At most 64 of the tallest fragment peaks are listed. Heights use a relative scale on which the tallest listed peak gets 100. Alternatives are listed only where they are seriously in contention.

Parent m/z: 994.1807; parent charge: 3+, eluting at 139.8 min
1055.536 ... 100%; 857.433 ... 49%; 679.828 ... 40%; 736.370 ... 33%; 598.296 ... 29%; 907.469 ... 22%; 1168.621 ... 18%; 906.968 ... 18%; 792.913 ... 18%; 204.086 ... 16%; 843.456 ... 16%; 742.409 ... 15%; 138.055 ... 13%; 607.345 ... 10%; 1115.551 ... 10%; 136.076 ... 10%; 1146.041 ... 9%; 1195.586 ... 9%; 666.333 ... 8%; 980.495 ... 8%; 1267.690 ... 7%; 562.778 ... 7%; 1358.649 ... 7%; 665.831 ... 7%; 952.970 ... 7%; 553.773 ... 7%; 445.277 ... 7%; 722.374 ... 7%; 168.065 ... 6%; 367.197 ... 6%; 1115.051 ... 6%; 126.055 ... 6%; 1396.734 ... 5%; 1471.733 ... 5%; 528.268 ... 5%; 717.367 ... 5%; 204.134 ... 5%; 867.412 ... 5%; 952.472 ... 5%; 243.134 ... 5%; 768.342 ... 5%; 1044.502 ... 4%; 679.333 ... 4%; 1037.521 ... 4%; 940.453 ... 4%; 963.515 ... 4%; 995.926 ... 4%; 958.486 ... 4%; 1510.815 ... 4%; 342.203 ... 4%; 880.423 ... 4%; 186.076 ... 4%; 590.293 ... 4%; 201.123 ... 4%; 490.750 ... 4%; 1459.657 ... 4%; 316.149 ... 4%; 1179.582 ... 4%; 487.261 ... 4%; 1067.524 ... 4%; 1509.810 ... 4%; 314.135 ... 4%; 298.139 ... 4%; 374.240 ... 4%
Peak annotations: y4 at 374.240, y5 +A at 445.277, y8 +PAE at 742.409, y9 +T at 843.456, y10 +D at 958.486, y11 +P at 1055.536, y11(2+) at 528.268, y12 +I at 1168.621, y13 +V at 1267.690, y14 +E at 1396.734, y15 +I at 1509.810, b6 at 768.342, b7 +V at 867.412, b8 +I at 980.495, b8(2+) at 490.750, b9 +S at 1067.524, b10(2+) +G at 562.778, b11 +A at 1195.586, b11(2+) at 598.296, b12 +Y at 1358.649, b12(2+) at 679.828, b13 +I at 1471.733, b13(2+) at 736.370, b14(2+) +I at 792.913, b15(2+) +E at 857.433, b16(2+) +V at 906.968, b17(2+) +I at 963.515, y11-18 at 1037.521, b10-18(2+) at 553.773, IS internal at 201.123, IE internal at 243.134, PAE internal at 298.139, PDT internal at 314.135, IEV internal at 342.203, immonium Y at 136.076, b16(2+)+i at 907.469, y15+i at 1510.815
Proposed sequence: HRDFPDVISGAYIIEVIPDTPAEAGGLK - confident
Mods: none
Chemical formula: C135H210N34O42
Precursor mass error: -4.7 ppm
Source protein: Serine protease HTRA1 (HTRA1, Q92743)
Position in protein: 402-429
Measured neutral mass: 2979.520 Da
Order not shown by the fragments: H1-D6, P21-E23, G25-K28

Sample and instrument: The sample under study is from Homo sapiens. Conditions of this sample: material: intervertebral disc; extract: 4M guanidine hydrochloride extract, tryptic peptides; fraction: high pH reversed-phase fraction 2. Proteolysis: trypsin. Peptides were fragmented with HCD and the spectra were recorded on Orbitrap Fusion Lumos.